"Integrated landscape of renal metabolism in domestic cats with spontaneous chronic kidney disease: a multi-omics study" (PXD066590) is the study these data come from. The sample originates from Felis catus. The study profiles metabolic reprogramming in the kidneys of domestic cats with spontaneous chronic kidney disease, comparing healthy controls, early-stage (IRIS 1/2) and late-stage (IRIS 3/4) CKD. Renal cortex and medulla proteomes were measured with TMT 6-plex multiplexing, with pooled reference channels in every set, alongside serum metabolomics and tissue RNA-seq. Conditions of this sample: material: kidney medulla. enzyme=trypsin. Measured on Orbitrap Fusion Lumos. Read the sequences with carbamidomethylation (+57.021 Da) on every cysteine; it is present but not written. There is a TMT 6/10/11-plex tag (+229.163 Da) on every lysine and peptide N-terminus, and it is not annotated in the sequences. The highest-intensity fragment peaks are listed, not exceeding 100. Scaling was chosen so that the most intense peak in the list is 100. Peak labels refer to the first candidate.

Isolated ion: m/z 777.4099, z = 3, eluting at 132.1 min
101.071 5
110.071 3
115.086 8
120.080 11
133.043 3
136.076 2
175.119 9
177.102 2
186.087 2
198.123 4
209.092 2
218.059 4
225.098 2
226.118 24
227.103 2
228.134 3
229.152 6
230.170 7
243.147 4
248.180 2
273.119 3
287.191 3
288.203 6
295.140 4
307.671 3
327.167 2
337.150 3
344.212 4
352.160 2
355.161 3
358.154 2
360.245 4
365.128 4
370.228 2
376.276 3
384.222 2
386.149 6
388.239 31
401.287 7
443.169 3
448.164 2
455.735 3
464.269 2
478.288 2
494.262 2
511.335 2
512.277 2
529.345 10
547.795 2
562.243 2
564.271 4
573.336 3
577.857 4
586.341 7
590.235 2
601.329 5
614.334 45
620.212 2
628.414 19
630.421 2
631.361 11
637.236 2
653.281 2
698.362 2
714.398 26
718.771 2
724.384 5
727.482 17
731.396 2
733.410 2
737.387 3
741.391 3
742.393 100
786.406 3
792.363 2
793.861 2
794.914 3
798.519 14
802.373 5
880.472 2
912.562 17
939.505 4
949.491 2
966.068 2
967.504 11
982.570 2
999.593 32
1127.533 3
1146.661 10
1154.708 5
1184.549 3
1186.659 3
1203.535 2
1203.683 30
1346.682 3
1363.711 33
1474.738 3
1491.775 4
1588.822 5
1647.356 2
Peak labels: y1 (175.119) | y2 (288.203) | y3 (401.287) | y4 (529.345) | y5 (628.414) | y6 (727.482) | y7 (798.519) | y8 (912.562) | y9 (999.593) | y10 (1146.661) | y11 (1203.683) | y12 (1363.711) | y13 (1491.775) | y14 (1588.822) | y14^2+ (794.914) | b1 (287.191) | b2 (388.239) | b4 (614.334) | b5 (742.393) | b7 (967.504) | b8 (1127.533) | b9 (1184.549) | y4-H2O (511.335) | y9-NH3 (982.570) | y11-NH3 (1186.659) | y12-NH3 (1346.682) | y13-NH3 (1474.738) | y13-H2O^2+ (737.387) | y14-NH3^2+ (786.406) | b2-H2O (370.228) | b5-H2O (724.384) | b7-H2O (949.491) | a2 (360.245) | a4 (586.341) | a5 (714.398) | a7 (939.505) | internal NA (186.087) | internal QP-CO (198.123) | internal PE-H2O (209.092) | internal CG (218.059) | internal QP (226.118) | internal PE (227.103) | internal VQ (228.134) | internal SNA (273.119) | internal PEQ-H2O (337.150) | internal PEQ (355.161) | internal CGF (365.128) | internal NAVV (384.222) | internal PQC (386.149) | internal PQCG (443.169) | internal PQCGF (590.235) | immonium Q (101.071) | immonium F (120.080) | immonium C(cam) (133.043) | intact tag (230.170)
Peptide candidates:
1. GTPEQPQCGFSNAVVQILR (confident, 99%)
Calculated monoisotopic mass: 2329.2052 Da
Precursor error: +1.2 ppm
Matched intensity: 81%
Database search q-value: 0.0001
Order taken from the database: P3-E4